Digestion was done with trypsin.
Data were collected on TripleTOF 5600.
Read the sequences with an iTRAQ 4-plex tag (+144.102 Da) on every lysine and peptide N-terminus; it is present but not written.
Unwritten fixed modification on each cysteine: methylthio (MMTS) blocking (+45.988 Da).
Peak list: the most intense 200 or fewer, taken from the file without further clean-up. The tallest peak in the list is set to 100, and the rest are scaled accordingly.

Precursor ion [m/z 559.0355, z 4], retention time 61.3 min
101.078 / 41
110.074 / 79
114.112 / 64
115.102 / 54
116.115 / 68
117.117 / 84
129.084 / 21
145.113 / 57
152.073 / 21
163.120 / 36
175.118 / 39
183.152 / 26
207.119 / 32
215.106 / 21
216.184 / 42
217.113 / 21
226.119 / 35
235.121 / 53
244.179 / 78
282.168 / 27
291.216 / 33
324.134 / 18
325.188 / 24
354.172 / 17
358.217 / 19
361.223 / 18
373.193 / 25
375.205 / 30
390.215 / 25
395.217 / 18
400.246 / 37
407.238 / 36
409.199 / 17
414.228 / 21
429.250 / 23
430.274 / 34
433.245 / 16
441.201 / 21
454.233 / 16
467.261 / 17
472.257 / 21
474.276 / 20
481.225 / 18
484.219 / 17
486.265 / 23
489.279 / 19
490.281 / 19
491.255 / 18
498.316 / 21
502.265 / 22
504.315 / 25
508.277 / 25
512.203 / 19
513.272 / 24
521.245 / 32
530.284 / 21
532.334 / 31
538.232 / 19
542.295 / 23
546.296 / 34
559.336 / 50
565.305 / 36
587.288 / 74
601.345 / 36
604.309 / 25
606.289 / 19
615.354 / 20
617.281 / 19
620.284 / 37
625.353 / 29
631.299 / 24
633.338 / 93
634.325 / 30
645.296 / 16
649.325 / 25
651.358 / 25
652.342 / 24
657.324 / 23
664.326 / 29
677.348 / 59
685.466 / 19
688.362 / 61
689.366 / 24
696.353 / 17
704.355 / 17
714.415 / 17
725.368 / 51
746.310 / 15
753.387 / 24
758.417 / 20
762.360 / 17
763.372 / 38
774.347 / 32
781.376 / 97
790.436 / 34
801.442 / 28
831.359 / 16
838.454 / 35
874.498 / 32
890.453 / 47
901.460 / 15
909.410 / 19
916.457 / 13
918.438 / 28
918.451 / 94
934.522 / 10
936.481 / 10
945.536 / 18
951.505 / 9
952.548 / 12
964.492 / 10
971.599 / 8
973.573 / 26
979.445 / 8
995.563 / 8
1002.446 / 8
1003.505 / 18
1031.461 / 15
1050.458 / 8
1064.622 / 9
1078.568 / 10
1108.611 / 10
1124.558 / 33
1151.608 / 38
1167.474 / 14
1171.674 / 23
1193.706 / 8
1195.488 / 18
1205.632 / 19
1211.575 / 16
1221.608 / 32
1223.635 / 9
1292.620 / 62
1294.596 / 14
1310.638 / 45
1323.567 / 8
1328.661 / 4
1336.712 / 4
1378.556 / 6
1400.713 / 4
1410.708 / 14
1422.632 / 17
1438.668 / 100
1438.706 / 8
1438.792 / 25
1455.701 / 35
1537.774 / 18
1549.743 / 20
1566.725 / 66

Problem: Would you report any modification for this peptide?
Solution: Modifications to report: none.

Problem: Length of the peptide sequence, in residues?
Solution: The peptide has 19 residues.

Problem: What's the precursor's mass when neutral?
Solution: Result 2232.113 Da; calc: (m/z − 1.00728) × 4.

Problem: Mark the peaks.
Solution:
110.074  imm H
114.112  reporter
115.102  reporter
116.115  reporter
117.117  reporter
215.106  y2-17
216.184  a1
244.179  b1
325.188  PLN internal
354.172  QQP internal
407.238  b2
508.277  b3
521.245  PHSAQ internal
565.305  b4
620.284  b10^2+
634.325  b5-18
649.325  y12-18^2+
652.342  b5
753.387  a6
763.372  b6-18
781.376  b6
918.438  b7
1292.620  b11-18
1310.638  b11
1438.668  b12
1566.725  b13

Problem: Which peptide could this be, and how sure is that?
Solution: VYTGSEHPHSAQQPQPLNV (confident)

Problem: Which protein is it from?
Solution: Large ribosomal subunit protein uL13 (rplM, B5EQH8), residues 124 to 142.

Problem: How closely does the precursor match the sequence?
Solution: Calculated m/z 559.0334 implies an error of +3.7 ppm.

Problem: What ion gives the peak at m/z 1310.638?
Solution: You are looking at b11 at m/z 1310.638, which corresponds to the first 11 residues (VYTGSEHPHSA), charge 1+.

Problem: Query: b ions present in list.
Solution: b1, b2, b3, b4, b5, b6, b7, b10, b11, b12 and b13.